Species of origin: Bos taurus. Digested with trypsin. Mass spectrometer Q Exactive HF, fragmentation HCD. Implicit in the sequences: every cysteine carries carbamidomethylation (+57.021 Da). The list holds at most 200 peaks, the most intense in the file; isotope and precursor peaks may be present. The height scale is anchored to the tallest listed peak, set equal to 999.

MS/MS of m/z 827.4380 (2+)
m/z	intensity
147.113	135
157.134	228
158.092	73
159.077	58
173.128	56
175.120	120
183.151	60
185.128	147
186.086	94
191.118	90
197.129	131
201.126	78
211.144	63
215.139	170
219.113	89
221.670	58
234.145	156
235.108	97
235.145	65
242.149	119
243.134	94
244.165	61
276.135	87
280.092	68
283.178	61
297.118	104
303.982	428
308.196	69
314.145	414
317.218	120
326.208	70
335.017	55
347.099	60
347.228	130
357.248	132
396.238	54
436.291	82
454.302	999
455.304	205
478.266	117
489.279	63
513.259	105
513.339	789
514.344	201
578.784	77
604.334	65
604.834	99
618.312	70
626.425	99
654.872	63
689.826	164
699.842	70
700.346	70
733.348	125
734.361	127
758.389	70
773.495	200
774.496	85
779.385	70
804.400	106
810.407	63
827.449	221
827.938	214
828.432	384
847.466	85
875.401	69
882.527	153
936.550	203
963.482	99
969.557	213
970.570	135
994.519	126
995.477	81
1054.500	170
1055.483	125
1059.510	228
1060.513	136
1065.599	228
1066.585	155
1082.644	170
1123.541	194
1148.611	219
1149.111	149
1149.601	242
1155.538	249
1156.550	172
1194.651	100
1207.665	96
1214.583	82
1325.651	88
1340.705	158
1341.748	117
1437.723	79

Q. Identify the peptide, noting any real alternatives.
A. NAQFQEYFIPVAVK
How sure: firm
Other contenders: none

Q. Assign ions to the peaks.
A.
147.113 y1
317.218 y3
513.339 y5
626.425 y6
773.495 y7
936.550 y8
1065.599 y9
1340.705 y11
186.086 b2
314.145 b3
297.118 b3-17
1123.541 b9-18
158.092 a2
514.344 y5 iso1
774.496 y7 iso1
Probable co-eluting peptide: FAGGSLEM[+15.9949]LQQMISK, charge 2, m/z 828.41; its peaks: b2 219.113, y2 234.145, b3 276.135, y3 347.228, y4 478.266, y7 847.466